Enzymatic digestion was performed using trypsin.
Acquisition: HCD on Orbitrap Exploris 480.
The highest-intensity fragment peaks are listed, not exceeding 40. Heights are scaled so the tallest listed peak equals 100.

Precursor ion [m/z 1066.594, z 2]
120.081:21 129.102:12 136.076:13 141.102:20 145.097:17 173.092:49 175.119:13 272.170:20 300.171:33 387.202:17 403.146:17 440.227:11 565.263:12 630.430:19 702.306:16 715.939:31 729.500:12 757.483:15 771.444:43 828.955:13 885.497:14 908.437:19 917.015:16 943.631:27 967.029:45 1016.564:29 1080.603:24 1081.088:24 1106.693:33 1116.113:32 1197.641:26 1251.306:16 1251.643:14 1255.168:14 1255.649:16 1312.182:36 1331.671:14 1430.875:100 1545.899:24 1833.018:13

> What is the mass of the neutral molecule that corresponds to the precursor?
By the relation M = (m/z − 1.00728) × 2, M is 2131.173 Da.

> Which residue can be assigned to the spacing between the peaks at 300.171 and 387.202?
Gap of 87.031 observed, consistent with residue mass 87.032 for serine (S).

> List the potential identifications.
  LWSAEDPNLYTLVLTLKR, probability 0.99

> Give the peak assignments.
175.119	y1
630.430	y5
729.500	y6
943.631	y8
1106.693	y9
1430.875	y12
715.939	y12^2
1545.899	y13
1833.018	y16
917.015	y16^2
300.171	b2
387.202	b3
702.306	b6
440.227	b4-H2O
403.146	internal SAED
136.076	immonium Y

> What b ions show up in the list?
b2, b3 and b6.

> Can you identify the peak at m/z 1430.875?
The signal at m/z 1430.875 is annotated y12: the last 12 residues (PNLYTLVLTLKR), charge 1+.

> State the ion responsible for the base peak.
m/z 1430.875 is identified as y12, representing the last 12 residues (PNLYTLVLTLKR), charge 1+.

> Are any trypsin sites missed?
The count is 1, after K17.